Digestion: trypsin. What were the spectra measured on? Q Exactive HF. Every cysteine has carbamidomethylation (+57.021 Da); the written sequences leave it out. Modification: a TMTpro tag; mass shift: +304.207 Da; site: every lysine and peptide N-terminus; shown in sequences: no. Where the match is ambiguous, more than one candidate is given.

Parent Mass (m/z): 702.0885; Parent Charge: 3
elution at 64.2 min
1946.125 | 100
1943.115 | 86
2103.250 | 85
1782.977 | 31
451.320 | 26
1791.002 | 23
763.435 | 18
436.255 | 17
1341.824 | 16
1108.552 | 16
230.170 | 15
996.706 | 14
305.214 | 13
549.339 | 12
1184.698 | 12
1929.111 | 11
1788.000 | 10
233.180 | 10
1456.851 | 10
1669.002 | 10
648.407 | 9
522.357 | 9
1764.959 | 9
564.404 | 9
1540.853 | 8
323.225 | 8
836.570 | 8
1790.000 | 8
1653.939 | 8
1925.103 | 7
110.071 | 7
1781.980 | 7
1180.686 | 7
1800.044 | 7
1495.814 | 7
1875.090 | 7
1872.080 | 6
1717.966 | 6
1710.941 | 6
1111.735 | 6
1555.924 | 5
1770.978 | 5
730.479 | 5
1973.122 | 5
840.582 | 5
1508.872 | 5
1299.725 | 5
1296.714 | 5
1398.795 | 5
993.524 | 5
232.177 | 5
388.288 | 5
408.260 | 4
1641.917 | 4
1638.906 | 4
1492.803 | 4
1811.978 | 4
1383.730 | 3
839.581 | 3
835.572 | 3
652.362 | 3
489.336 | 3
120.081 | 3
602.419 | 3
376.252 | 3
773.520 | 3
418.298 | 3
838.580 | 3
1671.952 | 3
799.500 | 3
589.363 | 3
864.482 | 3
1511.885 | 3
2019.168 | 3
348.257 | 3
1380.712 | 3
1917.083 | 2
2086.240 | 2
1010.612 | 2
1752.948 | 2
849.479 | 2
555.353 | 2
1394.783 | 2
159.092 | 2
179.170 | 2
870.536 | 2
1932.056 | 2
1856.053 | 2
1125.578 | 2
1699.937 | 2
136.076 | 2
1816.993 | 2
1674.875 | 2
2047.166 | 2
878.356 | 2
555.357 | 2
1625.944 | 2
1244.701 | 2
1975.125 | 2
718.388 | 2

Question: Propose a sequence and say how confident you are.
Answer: MLVDTEDKLK
Certainty: 0.99
Other possibilities: none found

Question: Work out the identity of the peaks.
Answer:
305.214	tag ion
408.260	a1
436.255	b1
451.320	y1
549.339	b2
564.404	y2
648.407	b3
763.435	b4
864.482	b5
993.524	b6
996.706	y3
1108.552	b7
1111.735	y4
1341.824	y6
1456.851	y7
1540.853	b8
1555.924	y8
1625.944	a9
1653.939	b9
1669.002	y9